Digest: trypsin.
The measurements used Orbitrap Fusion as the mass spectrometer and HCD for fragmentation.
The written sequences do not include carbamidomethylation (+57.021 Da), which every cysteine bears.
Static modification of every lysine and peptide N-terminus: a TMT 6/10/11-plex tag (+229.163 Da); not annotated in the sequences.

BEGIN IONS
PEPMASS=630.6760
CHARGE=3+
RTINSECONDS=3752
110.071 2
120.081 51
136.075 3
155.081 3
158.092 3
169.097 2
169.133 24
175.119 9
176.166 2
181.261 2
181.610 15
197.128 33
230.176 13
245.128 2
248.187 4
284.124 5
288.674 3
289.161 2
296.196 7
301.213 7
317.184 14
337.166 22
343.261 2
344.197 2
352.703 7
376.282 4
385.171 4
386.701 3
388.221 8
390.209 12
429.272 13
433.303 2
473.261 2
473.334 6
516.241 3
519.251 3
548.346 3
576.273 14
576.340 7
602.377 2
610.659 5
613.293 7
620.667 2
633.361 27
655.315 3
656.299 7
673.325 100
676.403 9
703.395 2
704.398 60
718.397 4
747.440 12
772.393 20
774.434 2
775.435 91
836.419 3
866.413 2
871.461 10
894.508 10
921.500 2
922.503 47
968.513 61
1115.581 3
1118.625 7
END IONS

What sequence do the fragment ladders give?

From precursor m/z 630.6760 and charge 3+, the neutral mass comes to 1889.006 Da.

y series read C-terminus first; origin at water plus a proton (19.018):
y1 175.119: +156.101 = R
y? 289.161: +114.042 = possibly N, or G + G
y? 390.209: +101.048 = T
y? 519.251: +129.042 = E
y? 576.273: +57.022 = G
y? 673.325: +97.052 = P
y? 772.393: +99.068 = V
y? 871.461: +99.068 = V
y? 968.513: +97.052 = P
y? 1115.581: +147.068 = F
Going from the last y ion to the whole peptide (MH+): 774.43 = a gap that this step does not resolve

Starting from a proton (1.007), the b series reads from the N-terminus:
b? 576.340: +575.333 = a gap that this step does not resolve
b? 633.361: +57.021 = G
b? 704.398: +71.037 = A
b? 775.435: +71.037 = A
b? 922.503: +147.068 = F
b? 1118.625: +196.122 = a gap, perhaps P + V

These singly charged ions give only part of the sequence: [gap 575.333]GAAFPVVPGET[gap 114.042]R.

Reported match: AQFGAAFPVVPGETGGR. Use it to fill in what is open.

575.333 Da is [TMT6plex]-AQF, whose residues add up to 575.327.
114.042 Da is GG, whose residues add up to 114.043.
The whole peptide comes to 1889.000 Da, against 1889.006 measured.

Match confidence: confident, 99%
Assignments: [(175.12, "y1"), (289.16, "y3"), (390.21, "y4"), (519.25, "y5"), (576.27, "y6"), (673.33, "y7"), (337.17, "y7(2+)"), (772.39, "y8"), (386.70, "y8(2+)"), (871.46, "y9"), (968.51, "y10"), (1115.58, "y11"), (576.34, "b3"), (633.36, "b4"), (704.40, "b5"), (775.44, "b6"), (922.50, "b7"), (1118.63, "b9"), (158.09, "y1-NH3"), (655.32, "y7-H2O"), (656.30, "y7-NH3"), (894.51, "a7"), (155.08, "int PG"), (169.13, "int PV-CO"), (197.13, "int PV"), (245.13, "int FP"), (284.12, "int PGE"), (296.20, "int PVV"), (344.20, "int FPV"), (385.17, "int PGET"), (120.08, "F immonium")]